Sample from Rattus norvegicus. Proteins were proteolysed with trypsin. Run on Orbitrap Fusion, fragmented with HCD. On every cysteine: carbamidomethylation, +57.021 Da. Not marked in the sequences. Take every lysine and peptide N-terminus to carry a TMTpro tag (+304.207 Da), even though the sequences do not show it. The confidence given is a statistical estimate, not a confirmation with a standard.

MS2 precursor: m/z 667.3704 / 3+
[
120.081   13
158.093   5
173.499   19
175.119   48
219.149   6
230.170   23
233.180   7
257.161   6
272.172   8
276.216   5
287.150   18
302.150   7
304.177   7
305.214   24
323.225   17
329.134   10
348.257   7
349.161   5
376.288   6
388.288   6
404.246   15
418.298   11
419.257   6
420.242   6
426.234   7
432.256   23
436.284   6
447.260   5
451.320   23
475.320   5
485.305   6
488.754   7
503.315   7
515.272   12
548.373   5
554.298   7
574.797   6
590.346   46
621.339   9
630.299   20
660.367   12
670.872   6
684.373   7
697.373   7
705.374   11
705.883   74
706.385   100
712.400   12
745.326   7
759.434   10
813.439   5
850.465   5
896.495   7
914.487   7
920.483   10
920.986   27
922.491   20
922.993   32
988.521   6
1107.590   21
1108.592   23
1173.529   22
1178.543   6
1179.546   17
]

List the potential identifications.
IGDFRPNHVVEGTVR
Conf.: firm

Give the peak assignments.
| m/z | ion |
|---|---|
| 120.081 | immonium F |
| 158.093 | y1-17 |
| 175.119 | y1 |
| 257.161 | y2-17 |
| 305.214 | intact tag |
| 349.161 | int PNH |
| 418.298 | b1 |
| 432.256 | y4 |
| 447.260 | b5^2 |
| 475.320 | b2 |
| 515.272 | int FRPN |
| 554.298 | y10^2 |
| 590.346 | b3 |
| 621.339 | b8^2 |
| 660.367 | y6 |
| 670.872 | b9^2 |
| 697.373 | y12-17^2 |
| 705.883 | y12^2 |
| 706.385 | y12^2 13C |
| 759.434 | y7 |
| 813.439 | b12^2 |
| 896.495 | y8 |
| 1107.590 | y10 |
| 1108.592 | y10 13C |

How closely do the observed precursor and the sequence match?
Taking 667.3714 as the calculated m/z, the error equals -1.5 ppm.

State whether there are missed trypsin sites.
No site was missed.